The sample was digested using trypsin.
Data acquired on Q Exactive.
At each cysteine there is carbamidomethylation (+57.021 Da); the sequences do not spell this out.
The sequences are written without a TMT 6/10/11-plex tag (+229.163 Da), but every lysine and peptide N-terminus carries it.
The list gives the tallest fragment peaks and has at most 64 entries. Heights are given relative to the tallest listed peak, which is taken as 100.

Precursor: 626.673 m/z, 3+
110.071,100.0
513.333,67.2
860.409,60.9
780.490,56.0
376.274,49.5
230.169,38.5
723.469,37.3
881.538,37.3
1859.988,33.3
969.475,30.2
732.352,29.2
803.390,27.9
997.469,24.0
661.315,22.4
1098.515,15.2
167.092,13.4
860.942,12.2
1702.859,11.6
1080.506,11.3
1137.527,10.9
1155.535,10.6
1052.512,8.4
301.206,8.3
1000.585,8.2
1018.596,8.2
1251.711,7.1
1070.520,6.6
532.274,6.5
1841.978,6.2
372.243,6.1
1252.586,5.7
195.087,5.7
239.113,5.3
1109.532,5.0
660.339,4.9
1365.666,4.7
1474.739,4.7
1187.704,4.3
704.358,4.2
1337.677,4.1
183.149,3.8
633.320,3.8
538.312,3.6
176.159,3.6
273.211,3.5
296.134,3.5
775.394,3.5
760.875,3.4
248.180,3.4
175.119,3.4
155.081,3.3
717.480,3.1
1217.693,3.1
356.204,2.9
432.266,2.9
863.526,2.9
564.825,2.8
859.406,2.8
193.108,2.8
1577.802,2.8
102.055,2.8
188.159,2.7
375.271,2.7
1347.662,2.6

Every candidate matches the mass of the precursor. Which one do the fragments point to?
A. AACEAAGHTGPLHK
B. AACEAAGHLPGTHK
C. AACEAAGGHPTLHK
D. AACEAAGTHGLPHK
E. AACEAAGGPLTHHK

Answer: A, AACEAAGHTGPLHK. Per candidate, the matched b and y ions number 21 for A, 16 for B, 15 for C, 18 for D and 14 for E.

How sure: high
Peaks accounted for: 110.071: H immonium, 513.333: y2, 860.409: b7, 780.490: y5, 376.274: y1, 230.169: intact tag, 723.469: y4, 881.538: y6, 969.475: a8, 732.352: b5, 803.390: b6, 997.469: b8, 661.315: b4, 1098.515: b9, 167.092: GH-CO internal, 1080.506: b9-H2O, 1137.527: b10-H2O, 1155.535: b10, 301.206: b1, 1000.585: y7-H2O, 1018.596: y7, 1070.520: a9, 532.274: b3, 372.243: b2, 1252.586: b11, 195.087: GH internal, 239.113: HT internal, 1365.666: b12, 704.358: a5, 1337.677: a12, 633.320: a4, 538.312: y8++, 273.211: a1, 296.134: GHT internal, 775.394: a6, 155.081: GP internal, 1217.693: y10, 432.266: y6-H2O++, 863.526: y6-H2O, 564.825: y9-H2O++, 1577.802: y13, 102.055: E immonium, 1347.662: b12-H2O